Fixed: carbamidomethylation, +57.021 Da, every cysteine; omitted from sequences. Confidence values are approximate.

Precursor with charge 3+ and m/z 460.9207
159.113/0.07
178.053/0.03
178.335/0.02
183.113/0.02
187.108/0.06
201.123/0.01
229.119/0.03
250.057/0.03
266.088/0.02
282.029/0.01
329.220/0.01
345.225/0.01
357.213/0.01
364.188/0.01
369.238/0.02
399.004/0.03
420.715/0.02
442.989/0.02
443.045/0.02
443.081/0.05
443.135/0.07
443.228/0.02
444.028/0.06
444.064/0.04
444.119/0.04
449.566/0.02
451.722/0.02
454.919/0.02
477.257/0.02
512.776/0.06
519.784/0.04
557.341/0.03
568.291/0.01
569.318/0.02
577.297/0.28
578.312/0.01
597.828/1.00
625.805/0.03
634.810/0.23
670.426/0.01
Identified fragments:
y8++	420.72
y9++	477.26
y10++	512.78
y11++	569.32
y12++	597.83
b2	187.11
b4	357.21
a2	159.11
a4	329.22
parent-H2O+++	454.92
Assignment: SVGLALAEDHLAGK 0.90
Modifications: none | Cleavages seen: 5 of 13 | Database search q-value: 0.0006 | From protein: Transketolase (tkt, P66962) | Protein positions: 124-137 | Organism: Staphylococcus aureus | Precursor neutral mass: 1379.740 Da | Stretches of unproven order: S1-V2, A7-K14

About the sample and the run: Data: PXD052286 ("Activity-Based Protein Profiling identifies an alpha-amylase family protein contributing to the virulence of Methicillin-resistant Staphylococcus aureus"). The specimen is from Staphylococcus aureus. The peptides come from proteins digested with trypsin. The instrument in this experiment was LTQ Orbitrap; ions were fragmented by CID.